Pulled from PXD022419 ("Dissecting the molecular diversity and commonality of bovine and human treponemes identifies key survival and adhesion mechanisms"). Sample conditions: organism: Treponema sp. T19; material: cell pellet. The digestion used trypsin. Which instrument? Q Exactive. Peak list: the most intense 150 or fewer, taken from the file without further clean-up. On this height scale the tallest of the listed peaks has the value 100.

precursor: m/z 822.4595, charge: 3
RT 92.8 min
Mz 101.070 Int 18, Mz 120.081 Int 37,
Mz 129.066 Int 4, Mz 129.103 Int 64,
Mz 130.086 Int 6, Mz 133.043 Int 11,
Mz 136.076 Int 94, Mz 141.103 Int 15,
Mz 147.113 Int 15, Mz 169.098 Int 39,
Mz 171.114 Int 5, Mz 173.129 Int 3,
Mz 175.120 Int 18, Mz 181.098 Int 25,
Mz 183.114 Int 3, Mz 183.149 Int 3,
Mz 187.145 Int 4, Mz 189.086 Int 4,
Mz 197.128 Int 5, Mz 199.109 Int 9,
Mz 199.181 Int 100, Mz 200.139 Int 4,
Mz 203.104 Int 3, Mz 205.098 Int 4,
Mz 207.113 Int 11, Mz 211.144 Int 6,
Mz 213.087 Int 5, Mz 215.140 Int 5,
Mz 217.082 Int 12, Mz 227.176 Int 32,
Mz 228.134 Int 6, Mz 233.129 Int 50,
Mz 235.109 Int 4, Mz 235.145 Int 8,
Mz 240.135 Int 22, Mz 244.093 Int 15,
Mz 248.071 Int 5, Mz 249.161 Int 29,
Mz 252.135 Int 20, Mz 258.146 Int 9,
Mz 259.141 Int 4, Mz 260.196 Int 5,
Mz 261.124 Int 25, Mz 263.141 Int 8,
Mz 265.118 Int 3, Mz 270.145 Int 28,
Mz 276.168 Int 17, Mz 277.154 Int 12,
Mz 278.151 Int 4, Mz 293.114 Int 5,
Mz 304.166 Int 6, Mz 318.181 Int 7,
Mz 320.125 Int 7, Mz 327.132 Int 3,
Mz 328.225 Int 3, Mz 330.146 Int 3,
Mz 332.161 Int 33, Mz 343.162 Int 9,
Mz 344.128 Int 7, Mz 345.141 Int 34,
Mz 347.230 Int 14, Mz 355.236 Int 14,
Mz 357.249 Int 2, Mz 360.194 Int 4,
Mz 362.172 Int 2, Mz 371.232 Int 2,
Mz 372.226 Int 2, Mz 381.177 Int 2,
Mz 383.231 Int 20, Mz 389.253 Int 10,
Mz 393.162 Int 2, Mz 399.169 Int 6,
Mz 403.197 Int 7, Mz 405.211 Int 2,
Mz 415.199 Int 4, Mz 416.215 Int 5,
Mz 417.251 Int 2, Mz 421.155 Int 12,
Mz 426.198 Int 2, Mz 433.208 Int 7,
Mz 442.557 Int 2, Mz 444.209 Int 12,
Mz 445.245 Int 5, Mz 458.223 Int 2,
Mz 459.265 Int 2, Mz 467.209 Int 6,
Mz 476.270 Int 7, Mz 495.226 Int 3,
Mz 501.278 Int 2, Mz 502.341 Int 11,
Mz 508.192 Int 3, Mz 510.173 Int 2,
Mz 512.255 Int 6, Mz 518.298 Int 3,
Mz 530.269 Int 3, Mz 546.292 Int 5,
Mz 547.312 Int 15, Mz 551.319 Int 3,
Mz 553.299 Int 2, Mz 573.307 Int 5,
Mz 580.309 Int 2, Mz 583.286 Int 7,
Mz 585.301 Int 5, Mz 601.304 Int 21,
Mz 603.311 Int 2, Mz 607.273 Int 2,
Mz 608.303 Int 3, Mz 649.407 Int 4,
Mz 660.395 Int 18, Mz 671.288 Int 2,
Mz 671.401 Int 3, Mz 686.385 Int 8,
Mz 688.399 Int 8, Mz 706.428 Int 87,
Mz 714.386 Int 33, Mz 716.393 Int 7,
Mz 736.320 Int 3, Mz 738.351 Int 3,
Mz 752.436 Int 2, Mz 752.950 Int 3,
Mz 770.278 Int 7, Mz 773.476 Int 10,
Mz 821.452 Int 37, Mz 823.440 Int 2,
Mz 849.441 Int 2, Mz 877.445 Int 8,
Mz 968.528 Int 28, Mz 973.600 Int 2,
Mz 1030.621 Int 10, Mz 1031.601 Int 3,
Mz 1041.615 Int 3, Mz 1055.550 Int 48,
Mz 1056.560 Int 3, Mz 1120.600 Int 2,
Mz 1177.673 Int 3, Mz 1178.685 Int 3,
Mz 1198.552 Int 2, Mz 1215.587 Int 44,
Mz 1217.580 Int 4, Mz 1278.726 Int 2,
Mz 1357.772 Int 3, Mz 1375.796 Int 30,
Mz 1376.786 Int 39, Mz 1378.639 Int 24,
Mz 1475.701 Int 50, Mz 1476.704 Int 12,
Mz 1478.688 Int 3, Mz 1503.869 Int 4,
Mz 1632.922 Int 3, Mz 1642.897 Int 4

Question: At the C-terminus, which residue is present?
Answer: K, that is, lysine.

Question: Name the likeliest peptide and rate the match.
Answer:
- LITDQVYEKPTFGSLLLAESLK - high, 99%

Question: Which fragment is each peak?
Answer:
101.070 → imm Q
120.081 → imm F
129.103 → y1-H2O
130.086 → y1-NH3
136.076 → imm Y
147.113 → y1
199.181 → a2
227.176 → b2
240.135 → int GSL-H2O
258.146 → int GSL
260.196 → y2
327.132 → int TDQ-H2O
328.225 → b3
343.162 → int DQV
345.141 → int TDQ
347.230 → y3
371.232 → int GSLL
403.197 → int PTFG
444.209 → int TDQV
458.223 → int ITDQ
476.270 → y4
547.312 → y5
553.299 → b5-H2O
603.311 → int PTFGSL
660.395 → y6
688.399 → y13^2
752.436 → y14^2
773.476 → y7
973.600 → y9
1030.621 → y10
1177.673 → y11
1178.685 → y11+i
1278.726 → y12
1357.772 → y13-H2O
1375.796 → y13
1503.869 → y14
1632.922 → y15

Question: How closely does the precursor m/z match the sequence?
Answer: Theoretical m/z 822.4561; mass error +4.1 ppm.